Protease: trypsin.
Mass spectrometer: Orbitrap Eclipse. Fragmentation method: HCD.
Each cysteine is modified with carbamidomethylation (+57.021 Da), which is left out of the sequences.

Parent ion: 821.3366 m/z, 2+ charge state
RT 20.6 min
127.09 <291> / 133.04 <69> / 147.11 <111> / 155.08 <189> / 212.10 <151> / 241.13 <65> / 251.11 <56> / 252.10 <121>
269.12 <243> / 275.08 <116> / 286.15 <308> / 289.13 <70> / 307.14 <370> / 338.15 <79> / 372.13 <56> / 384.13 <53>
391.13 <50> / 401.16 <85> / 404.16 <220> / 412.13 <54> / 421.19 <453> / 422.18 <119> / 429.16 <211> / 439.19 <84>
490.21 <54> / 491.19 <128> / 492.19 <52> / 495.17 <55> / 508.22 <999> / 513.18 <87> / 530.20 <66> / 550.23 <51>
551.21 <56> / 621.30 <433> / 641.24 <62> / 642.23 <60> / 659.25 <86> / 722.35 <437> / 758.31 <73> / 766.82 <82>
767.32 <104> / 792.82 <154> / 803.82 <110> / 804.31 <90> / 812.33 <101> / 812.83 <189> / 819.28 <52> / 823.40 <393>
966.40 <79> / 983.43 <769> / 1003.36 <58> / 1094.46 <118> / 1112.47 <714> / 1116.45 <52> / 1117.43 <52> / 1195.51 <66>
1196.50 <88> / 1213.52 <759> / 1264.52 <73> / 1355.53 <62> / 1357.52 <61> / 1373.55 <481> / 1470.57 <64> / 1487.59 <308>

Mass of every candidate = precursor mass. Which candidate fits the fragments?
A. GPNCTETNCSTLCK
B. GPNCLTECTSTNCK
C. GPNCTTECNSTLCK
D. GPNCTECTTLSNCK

D, that is, GPNCTECTTLSNCK.

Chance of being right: 99%
Annotated peaks:
  147.11 y(1)
  307.14 y(2)
  421.19 y(3)
  508.22 y(4)
  621.30 y(5)
  722.35 y(6)
  823.40 y(7)
  983.43 y(8)
  1112.47 y(9)
  1213.52 y(10)
  1373.55 y(11)
  1487.59 y(12)
  792.82 y(13)²⁺
  155.08 b(2)
  269.12 b(3)
  429.16 b(4)
  530.20 b(5)
  659.25 b(6)
  819.28 b(7)
  289.13 y(2)-H2O
  404.16 y(3)-NH3
  490.21 y(4)-H2O
  491.19 y(4)-NH3
  966.40 y(8)-NH3
  1094.46 y(9)-H2O
  1195.51 y(10)-H2O
  1196.50 y(10)-NH3
  1355.53 y(11)-H2O
  1470.57 y(12)-NH3
  251.11 b(3)-H2O
  252.10 b(3)-NH3
  412.13 b(4)-NH3
  513.18 b(5)-NH3
  641.24 b(6)-H2O
  1003.36 b(9)-H2O
  1116.45 b(10)-H2O
  1117.43 b(10)-NH3
  127.09 a(2)
  241.13 a(3)
  401.16 a(4)
  812.33 precursor-H2O²⁺
  812.83 precursor-NH3²⁺
  212.10 int. PN
  275.08 int. NC
  372.13 int. PNC
  391.13 int. CTE
  133.04 imm C(cam)